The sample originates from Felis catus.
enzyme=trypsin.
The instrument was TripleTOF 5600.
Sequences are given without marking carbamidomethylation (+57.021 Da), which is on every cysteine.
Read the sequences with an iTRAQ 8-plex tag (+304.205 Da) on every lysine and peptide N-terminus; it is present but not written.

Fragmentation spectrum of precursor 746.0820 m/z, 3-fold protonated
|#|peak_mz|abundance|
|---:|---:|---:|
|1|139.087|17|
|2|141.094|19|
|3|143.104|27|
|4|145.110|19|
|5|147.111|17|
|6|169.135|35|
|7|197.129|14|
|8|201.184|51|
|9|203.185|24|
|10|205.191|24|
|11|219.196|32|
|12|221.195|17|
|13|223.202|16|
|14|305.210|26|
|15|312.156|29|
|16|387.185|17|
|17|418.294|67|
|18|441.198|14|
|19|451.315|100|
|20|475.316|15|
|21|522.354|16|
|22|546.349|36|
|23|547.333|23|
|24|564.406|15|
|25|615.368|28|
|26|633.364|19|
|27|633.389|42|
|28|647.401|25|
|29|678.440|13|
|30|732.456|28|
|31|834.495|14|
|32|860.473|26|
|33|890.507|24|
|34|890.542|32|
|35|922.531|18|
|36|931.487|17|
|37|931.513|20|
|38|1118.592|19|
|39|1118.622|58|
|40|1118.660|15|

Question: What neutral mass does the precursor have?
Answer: Neutral mass: 2235.224 Da; formula: (m/z − 1.00728) × 3.

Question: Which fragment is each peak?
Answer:
- 451.315: y1 +K
- 564.406: y2 +I
- 678.440: y3 +N
- 922.531: y5 +DE
- 418.294: b1 +L
- 475.316: b2 +G
- 546.349: b3 +A
- 633.389: b4 +S
- 732.456: b5 +V
- 890.542: b7 +TG
- 1118.622: b9 +ID
- 615.368: b4-H2O
- 169.135: int. PV-CO
- 197.129: int. PV
- 312.156: int. DPV
- 387.185: int. TGID
- 441.198: int. PVDE
- 305.210: cleaved tag

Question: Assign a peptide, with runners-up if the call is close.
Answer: LGASVTGIDPVDENIK
Reliability: 0.90